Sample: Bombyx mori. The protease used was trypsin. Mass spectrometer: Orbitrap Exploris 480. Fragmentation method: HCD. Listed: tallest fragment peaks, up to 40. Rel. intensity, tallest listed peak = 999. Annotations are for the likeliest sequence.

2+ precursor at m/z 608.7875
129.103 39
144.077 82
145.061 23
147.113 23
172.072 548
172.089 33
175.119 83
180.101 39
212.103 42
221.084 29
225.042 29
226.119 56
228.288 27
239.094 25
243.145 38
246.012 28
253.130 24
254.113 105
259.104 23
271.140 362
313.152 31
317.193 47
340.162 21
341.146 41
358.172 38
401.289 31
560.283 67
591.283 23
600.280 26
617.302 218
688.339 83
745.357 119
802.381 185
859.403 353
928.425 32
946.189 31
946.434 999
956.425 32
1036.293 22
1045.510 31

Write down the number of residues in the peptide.
15 amino acid residues.

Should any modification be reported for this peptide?
No reportable modification.

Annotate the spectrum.
y1 175.119; y3 317.193; y6 560.283; y7 617.302; y8 688.339; y9 745.357; y10 802.381; y11 859.403; y12 946.434; y13 1045.510; b2 172.072; b3 271.140; b4 358.172; b8 600.280; y12-H2O 928.425; b3-H2O 253.130; b3-NH3 254.113; b4-H2O 340.162; b4-NH3 341.146; a2 144.077; a3 243.145; int(SG) 145.061; int(SGGG) 259.104

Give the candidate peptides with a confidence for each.
NGVSGGGAGGGEAAR
Est. probability: 99%
Lower-ranked matches: -

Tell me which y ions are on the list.
y1, y3, y6, y7, y8, y9, y10, y11, y12 and y13.

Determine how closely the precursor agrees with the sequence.
From the calculated m/z, 608.7869, an error of +1.0 ppm follows.